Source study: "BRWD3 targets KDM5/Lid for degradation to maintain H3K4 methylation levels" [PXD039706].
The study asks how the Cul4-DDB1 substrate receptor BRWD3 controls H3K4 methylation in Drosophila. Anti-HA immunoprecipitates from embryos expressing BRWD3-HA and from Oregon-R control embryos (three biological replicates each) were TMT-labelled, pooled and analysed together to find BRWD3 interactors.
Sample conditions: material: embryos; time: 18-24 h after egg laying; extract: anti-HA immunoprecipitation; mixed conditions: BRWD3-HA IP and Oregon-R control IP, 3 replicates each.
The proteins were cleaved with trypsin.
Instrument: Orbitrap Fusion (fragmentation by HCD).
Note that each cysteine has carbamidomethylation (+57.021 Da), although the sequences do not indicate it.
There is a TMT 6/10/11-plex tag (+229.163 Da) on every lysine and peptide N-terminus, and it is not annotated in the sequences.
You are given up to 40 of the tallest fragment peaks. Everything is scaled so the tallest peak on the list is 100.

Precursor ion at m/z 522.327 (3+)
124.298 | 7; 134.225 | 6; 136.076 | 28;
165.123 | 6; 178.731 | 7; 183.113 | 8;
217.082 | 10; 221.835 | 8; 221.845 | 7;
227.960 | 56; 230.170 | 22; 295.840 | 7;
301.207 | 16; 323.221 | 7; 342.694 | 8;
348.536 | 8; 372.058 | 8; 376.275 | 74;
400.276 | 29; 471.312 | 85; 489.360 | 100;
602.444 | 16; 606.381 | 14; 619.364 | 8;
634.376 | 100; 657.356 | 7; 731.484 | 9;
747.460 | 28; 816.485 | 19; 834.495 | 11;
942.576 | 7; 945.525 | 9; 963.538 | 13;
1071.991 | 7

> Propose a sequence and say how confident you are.
AVAYLSEIIK
Confidence: 99%

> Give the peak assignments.
| m/z | ion |
|---|---|
| 136.08 | imm(Y) |
| 217.08 | internal-SE |
| 230.17 | whole tag |
| 301.21 | b1 |
| 376.28 | y1 |
| 400.28 | b2 |
| 471.31 | b3 |
| 489.36 | y2 |
| 602.44 | y3 |
| 606.38 | a4 |
| 634.38 | b4 |
| 731.48 | y4 |
| 747.46 | b5 |
| 816.49 | b6-18 |
| 834.50 | b6 |
| 945.53 | b7-18 |
| 963.54 | b7 |